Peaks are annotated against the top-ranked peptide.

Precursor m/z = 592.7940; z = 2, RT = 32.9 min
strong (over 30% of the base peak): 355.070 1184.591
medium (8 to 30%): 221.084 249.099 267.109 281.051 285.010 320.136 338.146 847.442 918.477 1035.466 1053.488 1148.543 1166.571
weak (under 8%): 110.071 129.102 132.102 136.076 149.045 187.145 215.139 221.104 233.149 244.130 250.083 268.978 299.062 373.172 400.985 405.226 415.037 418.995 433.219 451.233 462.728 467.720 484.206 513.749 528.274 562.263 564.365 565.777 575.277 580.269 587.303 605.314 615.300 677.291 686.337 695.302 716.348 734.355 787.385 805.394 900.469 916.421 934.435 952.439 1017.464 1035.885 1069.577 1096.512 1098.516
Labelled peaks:
m/z 132.102: y1 +I
m/z 233.149: y2 +T
m/z 605.314: y5 +DKE
m/z 734.355: y6 +E
m/z 847.442: y7 +I
m/z 918.477: y8 +A
m/z 528.274: y9++ +H
m/z 267.109: b2 +EH
m/z 338.146: b3 +A
m/z 451.233: b4 +I
m/z 580.269: b5 +E
m/z 695.302: b6 +D
m/z 952.439: b8 +KE
m/z 1053.488: b9 +T
m/z 215.139: y2-H2O
m/z 587.303: y5-H2O
m/z 716.348: y6-H2O
m/z 900.469: y8-H2O
m/z 249.099: b2-H2O
m/z 320.136: b3-H2O
m/z 433.219: b4-H2O
m/z 562.263: b5-H2O
m/z 677.291: b6-H2O
m/z 805.394: b7-H2O
m/z 934.435: b8-H2O
m/z 467.720: b8-H2O++
m/z 1035.466: b9-H2O
m/z 373.172: int EDK
m/z 110.071: imm. H
Ranked matches: {"EHAIEDKETI": "high"}
PTMs: none | Molecular formula: C50H81N13O20 | Calculated monoisotopic mass: 1183.5721 Da | Precursor mass error: +1.2 ppm | Intensity explained: 34% | Backbone bonds with an ion: 8 of 9 | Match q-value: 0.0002 | Protein match: Scaffold attachment factor B1 (SAFB, Q15424) | Protein positions: 180-189 | Taxon: Homo sapiens | Measured neutral mass: 1183.573 Da

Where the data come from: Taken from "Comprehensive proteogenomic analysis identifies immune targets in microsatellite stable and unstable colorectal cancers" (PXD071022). This sample is of Homo sapiens origin. Recorded for this sample: material: primary tumor tissue (colon); clinical group: colorectal adenocarcinoma; extract: HLA class I peptides (W6/32 immunoprecipitation). The analysis was done without digesting the sample with a protease. The experiment used Orbitrap Ascend as its mass spectrometer.